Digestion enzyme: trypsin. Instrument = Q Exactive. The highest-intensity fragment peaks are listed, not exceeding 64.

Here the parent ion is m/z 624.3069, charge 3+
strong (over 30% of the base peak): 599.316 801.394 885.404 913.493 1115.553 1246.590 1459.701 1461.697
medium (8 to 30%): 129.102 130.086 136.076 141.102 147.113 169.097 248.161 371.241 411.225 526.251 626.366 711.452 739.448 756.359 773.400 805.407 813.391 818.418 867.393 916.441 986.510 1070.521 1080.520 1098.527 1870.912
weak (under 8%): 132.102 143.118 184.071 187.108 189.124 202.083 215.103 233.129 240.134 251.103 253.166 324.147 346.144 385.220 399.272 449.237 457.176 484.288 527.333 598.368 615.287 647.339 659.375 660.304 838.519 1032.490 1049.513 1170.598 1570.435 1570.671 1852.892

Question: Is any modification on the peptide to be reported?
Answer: The answer is yes: carbamidomethylation on K8.

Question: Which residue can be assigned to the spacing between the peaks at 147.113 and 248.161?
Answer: It works out to 101.048, which fits threonine (T) (residue mass 101.048).

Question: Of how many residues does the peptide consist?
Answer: A total of 15 residues.

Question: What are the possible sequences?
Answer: IRDVDMAK[Carbamidomethyl]EMVDYTK (prob. 90%)

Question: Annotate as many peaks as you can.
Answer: 129.10 -> y1-18; 130.09 -> y1-17; 136.08 -> immonium Y; 147.11 -> y1; 187.11 -> DV-28 internal; 215.10 -> DV internal; 248.16 -> y2; 253.17 -> b2-17; 346.14 -> VDM internal; 385.22 -> b3; 411.23 -> y3; 484.29 -> b4; 526.25 -> y4; 599.32 -> b5; 615.29 -> b10-17^2+; 756.36 -> y6; 773.40 -> a7; 801.39 -> b7; 867.39 -> y7-18; 885.40 -> y7; 986.51 -> b8; 1070.52 -> y8; 1098.53 -> b9-17; 1115.55 -> b9; 1246.59 -> b10; 1870.91 -> p

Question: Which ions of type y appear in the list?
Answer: y1, y2, y3, y4, y6, y7 and y8.

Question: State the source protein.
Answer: Flagellar filament 33 kDa core protein (P21989, Treponema phagedenis), residues 245 to 259; the same sequence is also encoded elsewhere (other genes: 1).

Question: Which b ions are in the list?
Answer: b3, b4, b5, b7, b8, b9 and b10.